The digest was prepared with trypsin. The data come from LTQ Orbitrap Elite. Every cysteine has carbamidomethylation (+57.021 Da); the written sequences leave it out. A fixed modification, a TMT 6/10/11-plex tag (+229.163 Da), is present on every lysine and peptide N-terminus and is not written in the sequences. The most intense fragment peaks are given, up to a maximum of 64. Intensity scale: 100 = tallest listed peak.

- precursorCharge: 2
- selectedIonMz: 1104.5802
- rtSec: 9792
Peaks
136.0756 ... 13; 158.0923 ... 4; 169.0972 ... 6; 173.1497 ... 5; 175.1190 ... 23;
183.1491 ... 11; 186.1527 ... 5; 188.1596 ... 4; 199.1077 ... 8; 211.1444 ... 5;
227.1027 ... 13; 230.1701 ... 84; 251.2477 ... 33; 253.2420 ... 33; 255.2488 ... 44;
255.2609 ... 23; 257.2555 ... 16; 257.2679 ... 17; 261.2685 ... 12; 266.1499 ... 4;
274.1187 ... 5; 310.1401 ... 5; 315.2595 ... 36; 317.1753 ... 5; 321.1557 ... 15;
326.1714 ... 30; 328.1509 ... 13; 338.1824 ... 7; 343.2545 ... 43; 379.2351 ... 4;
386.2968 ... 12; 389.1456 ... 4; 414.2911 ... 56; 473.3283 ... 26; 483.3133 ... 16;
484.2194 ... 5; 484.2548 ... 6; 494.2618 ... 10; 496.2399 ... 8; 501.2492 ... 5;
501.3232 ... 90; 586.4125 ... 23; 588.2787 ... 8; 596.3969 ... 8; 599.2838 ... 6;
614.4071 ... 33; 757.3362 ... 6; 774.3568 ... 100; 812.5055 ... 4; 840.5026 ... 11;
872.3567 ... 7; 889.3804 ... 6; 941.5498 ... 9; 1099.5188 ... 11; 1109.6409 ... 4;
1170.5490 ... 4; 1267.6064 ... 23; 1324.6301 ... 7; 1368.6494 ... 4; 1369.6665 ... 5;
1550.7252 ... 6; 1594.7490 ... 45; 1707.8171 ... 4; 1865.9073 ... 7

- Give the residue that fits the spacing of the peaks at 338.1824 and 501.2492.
  Observed difference: 163.0668. Matching residue: tyrosine (Y). Residue mass: 163.0633.

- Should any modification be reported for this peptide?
  No, none to report.

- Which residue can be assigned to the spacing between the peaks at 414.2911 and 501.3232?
  The gap is 87.0321, which matches serine (S), residue mass 87.0320.

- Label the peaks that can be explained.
  y5: 774.3568
b3: 501.3232
whole tag: 230.1701
b2: 414.2911
y13: 1594.7490
b1: 343.2545
a1: 315.2595
b4: 614.4071
int. PID: 326.1714
a3: 473.3283
y10: 1267.6064
a4: 586.4125
y1: 175.1190
b3-H2O: 483.3133
y2-NH3: 321.1557
int. PE: 227.1027
int. PET: 328.1509
imm(Y): 136.0756
a2: 386.2968
b6: 840.5026
int. LP-CO: 183.1491
y8: 1099.5188
int. PAPID: 494.2618
b7: 941.5498
y4: 588.2787
int. PETPA: 496.2399
int. TP: 199.1077
b4-H2O: 596.3969
y16: 1865.9073
y2: 338.1824
y6-NH3: 872.3567
y6: 889.3804
int. PIDWS: 599.2838
int. PA: 169.0972
y5-NH3: 757.3362
y3-NH3: 484.2194
int. LP: 211.1444
int. WS: 274.1187
int. PET-H2O: 310.1401
y3: 501.2492
int. PAPI: 379.2351
y11: 1368.6494
a6: 812.5055
y9: 1170.5490
int. DWS: 389.1456
y1-NH3: 158.0923
int. PAP: 266.1499
b9: 1109.6409

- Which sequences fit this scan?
  LASLPETPAPIDWSYYR
Assignment confidence: firm

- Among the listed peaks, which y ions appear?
  y1, y2, y3, y4, y5, y6, y8, y9, y10, y11, y13 and y16.

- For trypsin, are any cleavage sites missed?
  Missed cleavages: none.